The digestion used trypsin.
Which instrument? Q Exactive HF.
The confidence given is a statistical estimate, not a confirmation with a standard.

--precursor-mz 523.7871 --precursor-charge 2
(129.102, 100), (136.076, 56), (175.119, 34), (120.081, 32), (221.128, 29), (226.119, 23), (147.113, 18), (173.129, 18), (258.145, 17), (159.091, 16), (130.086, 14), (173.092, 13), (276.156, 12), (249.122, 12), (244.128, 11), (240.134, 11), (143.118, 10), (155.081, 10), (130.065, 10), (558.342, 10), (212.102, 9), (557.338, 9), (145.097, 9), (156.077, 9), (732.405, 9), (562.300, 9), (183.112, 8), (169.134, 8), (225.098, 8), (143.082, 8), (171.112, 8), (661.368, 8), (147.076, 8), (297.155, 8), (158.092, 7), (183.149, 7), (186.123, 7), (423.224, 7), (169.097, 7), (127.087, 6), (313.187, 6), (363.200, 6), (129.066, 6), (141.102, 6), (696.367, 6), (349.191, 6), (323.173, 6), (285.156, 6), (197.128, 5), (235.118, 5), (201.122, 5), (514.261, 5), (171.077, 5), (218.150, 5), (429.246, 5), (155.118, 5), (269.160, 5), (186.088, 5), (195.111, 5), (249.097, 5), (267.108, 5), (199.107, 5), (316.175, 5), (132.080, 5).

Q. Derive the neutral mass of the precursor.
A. Multiplying (m/z − 1.00728) by 2 gives a neutral mass of 1045.560 Da.

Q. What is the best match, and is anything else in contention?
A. {"AATAAVAAAMAK": "99%"}

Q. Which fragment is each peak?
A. 147.113 y1, 218.150 y2, 349.191 y3, 562.300 y6, 661.368 y7, 732.405 y8, 143.082 b2, 244.128 b3, 129.102 y1-H2O, 130.086 y1-NH3, 201.122 y2-NH3, 226.119 b3-H2O, 297.155 b4-H2O

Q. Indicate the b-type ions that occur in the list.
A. b2 and b3.